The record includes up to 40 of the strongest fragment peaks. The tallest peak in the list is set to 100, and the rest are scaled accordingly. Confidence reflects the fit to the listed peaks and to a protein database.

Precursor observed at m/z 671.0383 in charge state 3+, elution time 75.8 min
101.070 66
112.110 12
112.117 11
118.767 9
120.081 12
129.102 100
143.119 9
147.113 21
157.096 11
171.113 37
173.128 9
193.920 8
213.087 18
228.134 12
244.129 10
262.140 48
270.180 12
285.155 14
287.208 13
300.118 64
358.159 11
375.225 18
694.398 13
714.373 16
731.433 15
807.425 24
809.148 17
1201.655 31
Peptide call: IGVQPDSILDELDKILDK
Reliability: high
Mods: none
Molecular formula: C89H151N21O31
Fragment ions:
| m/z | ion |
|---|---|
| 129.10 | y1-H2O |
| 101.07 | Q immonium |
| 300.12 | int. PDS |
| 262.14 | y2 |
| 171.11 | b2 |
| 1201.66 | y10 |
| 807.43 | y14++ |
| 147.11 | y1 |
| 375.23 | y3 |
| 731.43 | y6 |
| 285.16 | int. GVQ |
| 270.18 | b3 |
| 358.16 | int. LDE |
| 244.13 | y2-H2O |
| 143.12 | a2 |

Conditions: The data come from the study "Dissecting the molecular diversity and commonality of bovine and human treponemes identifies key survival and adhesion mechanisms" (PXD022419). Sample details: organism: Treponema pedis; material: cell pellet. The proteins had been digested by trypsin. Instrument used: Q Exactive.